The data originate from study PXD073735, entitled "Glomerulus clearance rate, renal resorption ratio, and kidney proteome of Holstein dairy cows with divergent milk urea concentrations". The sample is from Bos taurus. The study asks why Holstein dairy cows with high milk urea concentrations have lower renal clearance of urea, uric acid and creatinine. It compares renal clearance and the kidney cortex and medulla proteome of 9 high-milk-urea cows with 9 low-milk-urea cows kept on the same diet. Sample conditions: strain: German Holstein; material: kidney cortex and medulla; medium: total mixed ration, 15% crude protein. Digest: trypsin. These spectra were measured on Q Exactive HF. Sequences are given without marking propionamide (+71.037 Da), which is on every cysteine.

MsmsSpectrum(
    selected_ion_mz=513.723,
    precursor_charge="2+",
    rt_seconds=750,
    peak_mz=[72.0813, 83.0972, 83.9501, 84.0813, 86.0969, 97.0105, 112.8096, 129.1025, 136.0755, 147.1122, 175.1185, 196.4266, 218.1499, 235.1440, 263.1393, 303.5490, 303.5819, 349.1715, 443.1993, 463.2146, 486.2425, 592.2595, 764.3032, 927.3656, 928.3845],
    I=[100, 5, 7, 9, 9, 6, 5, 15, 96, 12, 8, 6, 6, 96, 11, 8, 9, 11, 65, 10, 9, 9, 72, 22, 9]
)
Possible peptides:
* VYGDENSDK (high, 99%)
Modifications: none | Elemental formula: C42H63N11O19 | Calculated mass: 1025.4302 Da | Explained intensity: 75% | From protein: C-Jun-amino-terminal kinase-interacting protein 4 (SPAG9, A0A3Q1NAH5) | Residues the ladder does not order: G3-D4, S7-D8
Fragment assignments:
- 147.1122: y1
- 349.1715: y3
- 463.2146: y4
- 592.2595: y5
- 764.3032: y7
- 927.3656: y8
- 263.1393: b2
- 129.1025: y1-H2O
- 235.1440: a2
- 72.0813: V immonium
- 84.0813: K-NH3 immonium
- 136.0755: Y immonium